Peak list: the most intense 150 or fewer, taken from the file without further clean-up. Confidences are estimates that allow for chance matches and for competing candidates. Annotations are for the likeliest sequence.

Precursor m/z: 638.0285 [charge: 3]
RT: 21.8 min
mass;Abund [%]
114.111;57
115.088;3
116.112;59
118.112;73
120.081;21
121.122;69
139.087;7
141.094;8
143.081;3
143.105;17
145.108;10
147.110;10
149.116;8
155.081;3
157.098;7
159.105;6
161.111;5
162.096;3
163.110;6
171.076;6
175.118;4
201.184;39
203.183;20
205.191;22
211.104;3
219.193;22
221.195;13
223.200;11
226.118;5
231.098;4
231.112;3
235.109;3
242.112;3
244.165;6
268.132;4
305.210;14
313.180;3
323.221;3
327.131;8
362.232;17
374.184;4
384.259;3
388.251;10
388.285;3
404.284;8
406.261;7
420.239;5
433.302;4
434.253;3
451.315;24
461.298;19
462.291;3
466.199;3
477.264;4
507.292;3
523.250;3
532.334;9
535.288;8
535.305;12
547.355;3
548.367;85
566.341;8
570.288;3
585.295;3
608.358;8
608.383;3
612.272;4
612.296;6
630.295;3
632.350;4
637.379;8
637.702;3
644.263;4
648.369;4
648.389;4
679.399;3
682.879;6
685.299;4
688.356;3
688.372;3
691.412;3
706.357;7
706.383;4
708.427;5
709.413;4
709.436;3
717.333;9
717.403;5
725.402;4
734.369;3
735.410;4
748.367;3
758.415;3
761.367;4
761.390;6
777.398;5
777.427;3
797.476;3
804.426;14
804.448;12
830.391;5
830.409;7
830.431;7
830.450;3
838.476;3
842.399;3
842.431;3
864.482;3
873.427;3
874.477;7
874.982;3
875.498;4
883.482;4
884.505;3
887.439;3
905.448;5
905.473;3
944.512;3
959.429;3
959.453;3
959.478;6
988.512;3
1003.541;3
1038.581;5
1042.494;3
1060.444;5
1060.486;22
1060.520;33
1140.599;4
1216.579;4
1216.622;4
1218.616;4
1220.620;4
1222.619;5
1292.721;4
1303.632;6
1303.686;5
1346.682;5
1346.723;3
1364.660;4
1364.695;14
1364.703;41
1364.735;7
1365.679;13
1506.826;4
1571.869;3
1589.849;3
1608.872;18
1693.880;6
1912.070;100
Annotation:
reporter ion: 114.11
reporter ion: 116.11
reporter ion: 118.11
reporter ion: 121.12
intact tag: 305.21
internal PND: 327.13
b1: 406.26
y1-H2O: 433.30
y1: 451.32
y6-NH3++: 507.29
b2: 535.31
y2: 548.37
prec-NH3+++: 632.35
b3: 648.39
b4-H2O: 717.40
b4: 735.41
y4: 777.43
b5-H2O: 864.48
y5: 874.48
b6: 1038.58
b9-H2O: 1346.68
b9: 1364.70
y10: 1506.83
prec: 1912.07
Proposed sequence: [iTRAQ8plex]-TEISFRPNDPK[iTRAQ8plex]
Confidence in the match: almost certain, 99%
Formula: C71[13C]14H138N22[15N]2O25
Calculated mass: 1911.0675 Da
Error: -2.0 ppm
Protein's organism: Felis catus

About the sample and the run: Organism: Felis catus. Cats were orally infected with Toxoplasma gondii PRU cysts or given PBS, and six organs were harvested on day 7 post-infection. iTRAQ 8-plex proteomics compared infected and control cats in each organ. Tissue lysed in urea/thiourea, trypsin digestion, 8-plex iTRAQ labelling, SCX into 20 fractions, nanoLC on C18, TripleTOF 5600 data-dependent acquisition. Experimental condition: time: 7 days post-infection. Digestion enzyme: trypsin. Mass spectrometer: TripleTOF 5600.